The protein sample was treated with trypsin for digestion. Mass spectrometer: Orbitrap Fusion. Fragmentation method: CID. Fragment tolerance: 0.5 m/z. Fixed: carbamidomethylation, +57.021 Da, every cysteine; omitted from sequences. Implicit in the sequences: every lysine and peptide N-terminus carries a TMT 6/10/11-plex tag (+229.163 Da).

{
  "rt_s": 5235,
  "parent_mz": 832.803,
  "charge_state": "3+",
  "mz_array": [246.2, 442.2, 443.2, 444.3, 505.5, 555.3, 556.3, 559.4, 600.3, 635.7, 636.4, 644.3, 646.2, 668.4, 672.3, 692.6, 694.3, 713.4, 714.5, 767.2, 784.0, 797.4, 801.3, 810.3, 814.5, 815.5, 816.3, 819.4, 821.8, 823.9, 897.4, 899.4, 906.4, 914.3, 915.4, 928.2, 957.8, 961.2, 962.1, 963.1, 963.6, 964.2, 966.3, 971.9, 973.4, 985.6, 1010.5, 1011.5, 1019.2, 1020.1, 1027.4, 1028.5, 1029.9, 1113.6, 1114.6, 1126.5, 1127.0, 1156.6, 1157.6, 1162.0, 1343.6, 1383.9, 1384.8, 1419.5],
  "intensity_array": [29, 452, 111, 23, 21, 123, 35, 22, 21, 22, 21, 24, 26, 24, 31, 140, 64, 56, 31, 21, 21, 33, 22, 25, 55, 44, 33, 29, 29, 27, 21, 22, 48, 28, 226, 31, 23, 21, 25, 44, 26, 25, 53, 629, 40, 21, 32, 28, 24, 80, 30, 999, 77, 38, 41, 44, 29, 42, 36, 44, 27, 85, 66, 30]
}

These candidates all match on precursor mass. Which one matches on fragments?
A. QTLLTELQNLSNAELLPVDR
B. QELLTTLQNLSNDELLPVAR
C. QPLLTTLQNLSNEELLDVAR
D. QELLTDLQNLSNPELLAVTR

B: QELLTTLQNLSNDELLPVAR. In terms of matched b and y ions, the counts are 8 for A, 13 for B, 2 for C and 7 for D.

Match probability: 99%
Fragment matches: 246.2 y2, 442.2 y4, 555.3 y5, 668.4 y6, 1113.6 y10, 600.3 b3, 713.4 b4, 814.5 b5, 1156.6 b8, 1383.9 b10, 692.6 b10²⁺, 971.9 b15²⁺, 915.4 b6 or b14²⁺, 1028.5 b7 or b16²⁺, 443.2 y4 isotope, 556.3 y5 isotope, 714.5 b4 isotope, 1157.6 b8 isotope, 1384.8 b10 isotope